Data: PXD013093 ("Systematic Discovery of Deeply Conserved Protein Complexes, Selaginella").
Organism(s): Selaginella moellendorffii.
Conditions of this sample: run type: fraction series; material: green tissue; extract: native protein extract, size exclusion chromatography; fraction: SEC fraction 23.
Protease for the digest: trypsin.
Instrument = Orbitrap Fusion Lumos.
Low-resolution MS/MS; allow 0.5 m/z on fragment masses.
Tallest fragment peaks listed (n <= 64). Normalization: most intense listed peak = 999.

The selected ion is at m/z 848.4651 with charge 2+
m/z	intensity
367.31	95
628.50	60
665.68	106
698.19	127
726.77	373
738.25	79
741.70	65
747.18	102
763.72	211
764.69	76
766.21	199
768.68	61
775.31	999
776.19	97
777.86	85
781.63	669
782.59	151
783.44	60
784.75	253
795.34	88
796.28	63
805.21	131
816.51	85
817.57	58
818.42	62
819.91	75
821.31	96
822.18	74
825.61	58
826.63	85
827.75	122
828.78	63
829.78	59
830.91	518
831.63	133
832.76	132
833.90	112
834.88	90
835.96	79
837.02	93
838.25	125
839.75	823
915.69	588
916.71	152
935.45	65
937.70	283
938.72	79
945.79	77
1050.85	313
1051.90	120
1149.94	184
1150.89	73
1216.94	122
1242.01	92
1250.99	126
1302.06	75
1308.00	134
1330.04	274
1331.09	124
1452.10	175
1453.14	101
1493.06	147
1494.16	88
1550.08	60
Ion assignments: {"775.31": "y15(2+)", "839.75": "parent-H2O(2+)", "781.63": "y7", "915.69": "b9", "726.77": "y14(2+)", "1050.85": "y9", "937.70": "y8", "1330.04": "b13", "763.72": "y7-H2O", "766.21": "y15-H2O(2+)", "1149.94": "y10", "1452.10": "y14", "916.71": "b9 isotope", "782.59": "y7 isotope", "1493.06": "b14", "1308.00": "y12", "698.19": "y13(2+)", "1250.99": "y11", "1331.09": "b13 isotope", "1216.94": "b12", "1051.90": "y9 isotope", "665.68": "b13(2+)", "747.18": "b14(2+)", "1453.14": "y14 isotope", "367.31": "y3", "1494.16": "b14 isotope", "938.72": "y8 isotope", "1302.06": "a13", "1150.89": "y10 isotope", "741.70": "b8-H2O", "1550.08": "b15", "628.50": "b7-H2O"}
Candidate: FPGSGTVLRPGFIYGK
Assignment confidence: high, 99%
Modifications: none; Formula: C81H122N20O20; Calculated mass: 1694.9144 Da; Cleavages seen: 13 of 15; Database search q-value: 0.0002